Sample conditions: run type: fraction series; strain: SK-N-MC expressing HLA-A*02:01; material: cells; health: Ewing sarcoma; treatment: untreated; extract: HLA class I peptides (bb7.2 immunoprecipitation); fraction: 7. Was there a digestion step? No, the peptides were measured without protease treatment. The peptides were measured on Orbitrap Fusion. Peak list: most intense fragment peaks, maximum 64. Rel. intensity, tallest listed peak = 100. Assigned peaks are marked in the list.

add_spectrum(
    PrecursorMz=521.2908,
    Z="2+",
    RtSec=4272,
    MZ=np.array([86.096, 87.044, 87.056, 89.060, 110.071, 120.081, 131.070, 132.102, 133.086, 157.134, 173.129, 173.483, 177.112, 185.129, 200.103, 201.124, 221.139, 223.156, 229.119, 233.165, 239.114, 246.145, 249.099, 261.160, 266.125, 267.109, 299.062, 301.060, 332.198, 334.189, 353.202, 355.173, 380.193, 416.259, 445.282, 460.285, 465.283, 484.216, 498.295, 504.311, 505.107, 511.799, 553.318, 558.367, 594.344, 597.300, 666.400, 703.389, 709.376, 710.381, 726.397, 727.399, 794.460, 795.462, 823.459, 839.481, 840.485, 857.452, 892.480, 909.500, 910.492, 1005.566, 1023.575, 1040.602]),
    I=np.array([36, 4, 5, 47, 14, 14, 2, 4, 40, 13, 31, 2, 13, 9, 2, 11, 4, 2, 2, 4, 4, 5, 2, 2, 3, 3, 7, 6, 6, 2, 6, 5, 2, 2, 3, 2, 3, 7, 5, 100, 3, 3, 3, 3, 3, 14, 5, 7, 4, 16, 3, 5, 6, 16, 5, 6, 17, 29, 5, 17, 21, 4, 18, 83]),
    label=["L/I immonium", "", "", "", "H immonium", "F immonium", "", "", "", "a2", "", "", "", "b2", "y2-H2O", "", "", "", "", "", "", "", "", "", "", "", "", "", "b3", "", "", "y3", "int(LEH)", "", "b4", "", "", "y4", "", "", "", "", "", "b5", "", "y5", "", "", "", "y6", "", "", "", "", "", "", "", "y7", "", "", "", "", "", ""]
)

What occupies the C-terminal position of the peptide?
A, that is, alanine.

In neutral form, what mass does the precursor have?
Computed: 1040.567 Da. Method: (m/z − 1.00728) × 2.

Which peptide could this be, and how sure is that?
ALFLLEHQA (0.99)

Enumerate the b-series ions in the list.
b2, b3, b4 and b5.

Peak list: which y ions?
y3, y4, y5, y6 and y7.

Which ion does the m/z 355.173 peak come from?
The peak at m/z 355.173 comes from y3, that is, the last 3 residues (HQA), charge 1+.

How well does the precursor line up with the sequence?
A theoretical m/z of 521.2900 puts the error at +1.5 ppm.